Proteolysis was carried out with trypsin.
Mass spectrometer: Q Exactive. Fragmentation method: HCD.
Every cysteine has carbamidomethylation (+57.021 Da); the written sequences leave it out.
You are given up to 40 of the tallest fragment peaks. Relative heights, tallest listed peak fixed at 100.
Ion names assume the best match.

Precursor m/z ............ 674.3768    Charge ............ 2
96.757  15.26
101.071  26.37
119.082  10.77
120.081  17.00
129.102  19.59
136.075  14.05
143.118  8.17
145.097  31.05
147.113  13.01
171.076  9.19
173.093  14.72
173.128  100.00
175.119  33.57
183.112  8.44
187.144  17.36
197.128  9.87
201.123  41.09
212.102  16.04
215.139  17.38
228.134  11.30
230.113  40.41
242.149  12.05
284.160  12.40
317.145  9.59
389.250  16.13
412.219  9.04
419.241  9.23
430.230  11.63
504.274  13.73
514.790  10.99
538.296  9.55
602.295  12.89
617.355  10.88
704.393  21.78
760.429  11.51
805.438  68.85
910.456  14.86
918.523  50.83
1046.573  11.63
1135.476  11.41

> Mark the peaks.
101.07 [imm(Q)]; 173.13 [a2]; 175.12 [y1]; 183.11 [b2-18]; 187.14 [internal-LT-28]; 197.13 [internal-LT-18]; 201.12 [b2]; 212.10 [internal-TQ-18]; 215.14 [internal-LT]; 230.11 [internal-TQ]; 242.15 [internal-QL]; 284.16 [b3-18]; 317.15 [internal-STQ]; 389.25 [y3]; 412.22 [b4-18]; 430.23 [b4]; 504.27 [y4]; 514.79 [y9-18^2]; 617.36 [y5]; 704.39 [y6]; 805.44 [y7]; 918.52 [y8]; 1046.57 [y9]

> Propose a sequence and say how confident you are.
1. ISTQLTSLDTIR (0.99)

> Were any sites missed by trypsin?
Zero.

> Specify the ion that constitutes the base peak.
At m/z 173.128 the ion is a2, which denotes the first 2 residues (IS), charge 1+, minus CO.

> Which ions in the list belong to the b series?
b2 and b4.